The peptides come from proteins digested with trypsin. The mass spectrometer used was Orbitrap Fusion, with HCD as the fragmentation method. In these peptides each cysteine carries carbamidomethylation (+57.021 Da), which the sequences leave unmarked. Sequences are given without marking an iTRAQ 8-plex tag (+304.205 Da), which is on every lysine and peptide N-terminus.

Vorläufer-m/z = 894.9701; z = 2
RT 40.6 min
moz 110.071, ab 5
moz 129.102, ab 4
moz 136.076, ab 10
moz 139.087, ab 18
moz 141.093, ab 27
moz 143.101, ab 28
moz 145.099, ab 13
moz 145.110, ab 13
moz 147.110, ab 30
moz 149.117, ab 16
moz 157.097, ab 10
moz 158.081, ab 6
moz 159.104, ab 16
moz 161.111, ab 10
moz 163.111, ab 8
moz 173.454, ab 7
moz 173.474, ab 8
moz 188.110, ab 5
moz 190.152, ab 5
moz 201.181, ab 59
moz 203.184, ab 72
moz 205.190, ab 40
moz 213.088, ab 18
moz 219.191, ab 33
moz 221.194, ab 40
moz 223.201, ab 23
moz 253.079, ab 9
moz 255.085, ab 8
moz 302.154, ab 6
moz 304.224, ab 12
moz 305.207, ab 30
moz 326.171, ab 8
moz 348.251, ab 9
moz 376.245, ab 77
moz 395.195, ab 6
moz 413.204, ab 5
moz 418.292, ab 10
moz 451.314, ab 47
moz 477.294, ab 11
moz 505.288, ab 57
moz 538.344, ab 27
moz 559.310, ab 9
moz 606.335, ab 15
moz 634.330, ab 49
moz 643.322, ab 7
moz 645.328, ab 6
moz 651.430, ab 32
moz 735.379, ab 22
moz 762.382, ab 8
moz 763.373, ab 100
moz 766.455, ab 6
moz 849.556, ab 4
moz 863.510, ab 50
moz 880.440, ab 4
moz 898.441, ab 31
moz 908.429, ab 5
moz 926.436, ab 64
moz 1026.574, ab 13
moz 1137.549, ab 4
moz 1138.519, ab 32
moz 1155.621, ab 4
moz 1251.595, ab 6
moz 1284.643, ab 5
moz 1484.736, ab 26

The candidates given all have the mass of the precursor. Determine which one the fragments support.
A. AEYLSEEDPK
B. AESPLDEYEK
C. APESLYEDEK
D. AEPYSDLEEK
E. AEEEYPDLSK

Answer: E, AEEEYPDLSK.

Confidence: 0.99
Fragment ions: 763.373 (b4+), 376.245 (b1+), 926.436 (b5+), 505.288 (b2+), 863.510 (y5+), 634.330 (b3+), 451.314 (y1+), 651.430 (y3+), 1138.519 (b7+), 898.441 (a5+), 538.344 (y2+), 735.379 (a4+), 606.335 (a3+), 1026.574 (y6+), 477.294 (a2+), 136.076 (imm. Y), 348.251 (a1+), 326.171 (PDL internal), 1251.595 (b8+), 766.455 (y4+), 908.429 (b5-H2O+), 1284.643 (y8+), 1155.621 (y7+)